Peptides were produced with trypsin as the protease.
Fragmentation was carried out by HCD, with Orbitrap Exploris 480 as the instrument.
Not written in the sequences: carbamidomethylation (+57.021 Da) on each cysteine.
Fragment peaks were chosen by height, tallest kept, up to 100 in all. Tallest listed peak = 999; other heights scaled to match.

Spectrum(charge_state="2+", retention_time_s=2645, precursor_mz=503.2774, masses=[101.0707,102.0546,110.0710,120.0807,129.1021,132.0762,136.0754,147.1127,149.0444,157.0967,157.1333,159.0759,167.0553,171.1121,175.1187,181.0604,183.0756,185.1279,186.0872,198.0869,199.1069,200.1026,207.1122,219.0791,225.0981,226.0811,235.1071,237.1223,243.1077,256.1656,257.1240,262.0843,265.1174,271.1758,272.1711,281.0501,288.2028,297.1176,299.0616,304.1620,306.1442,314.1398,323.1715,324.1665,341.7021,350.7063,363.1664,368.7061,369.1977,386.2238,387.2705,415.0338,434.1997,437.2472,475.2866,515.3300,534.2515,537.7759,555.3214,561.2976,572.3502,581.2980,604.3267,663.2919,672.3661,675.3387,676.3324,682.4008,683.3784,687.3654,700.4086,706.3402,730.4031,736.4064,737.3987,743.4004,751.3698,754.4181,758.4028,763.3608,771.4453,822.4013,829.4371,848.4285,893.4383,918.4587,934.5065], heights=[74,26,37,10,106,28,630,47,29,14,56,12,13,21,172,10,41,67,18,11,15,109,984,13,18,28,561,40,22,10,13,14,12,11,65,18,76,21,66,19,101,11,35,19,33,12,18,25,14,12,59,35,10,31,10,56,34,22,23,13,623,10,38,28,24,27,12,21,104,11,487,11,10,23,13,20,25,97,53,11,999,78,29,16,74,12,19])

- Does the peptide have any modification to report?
  The answer is no.

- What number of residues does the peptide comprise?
  9 residues in total.

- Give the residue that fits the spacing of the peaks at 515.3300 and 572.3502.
  Gap 57.0202: glycine (G), residue mass 57.0215.

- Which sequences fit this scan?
  AYAQGQVIR 99%

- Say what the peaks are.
  175.1187 -> y1, 288.2028 -> y2, 387.2705 -> y3, 515.3300 -> y4, 572.3502 -> y5, 700.4086 -> y6, 350.7063 -> y6 2+, 771.4453 -> y7, 386.2238 -> y7 2+, 934.5065 -> y8, 235.1071 -> b2, 306.1442 -> b3, 434.1997 -> b4, 271.1758 -> y2-NH3, 555.3214 -> y5-NH3, 683.3784 -> y6-NH3, 754.4181 -> y7-NH3, 207.1122 -> a2, 186.0872 -> int QG, 200.1026 -> int AQ, 257.1240 -> int AQG, 363.1664 -> int YAQ, 101.0707 -> imm(Q), 136.0754 -> imm(Y)
Likely also present: IAAM[Oxidation]ESAGIK (2+), giving 147.1127 -> y1, 185.1279 -> b2, 256.1656 -> b3, 475.2866 -> y5, 604.3267 -> y6, 822.4013 -> y8, 893.4383 -> y9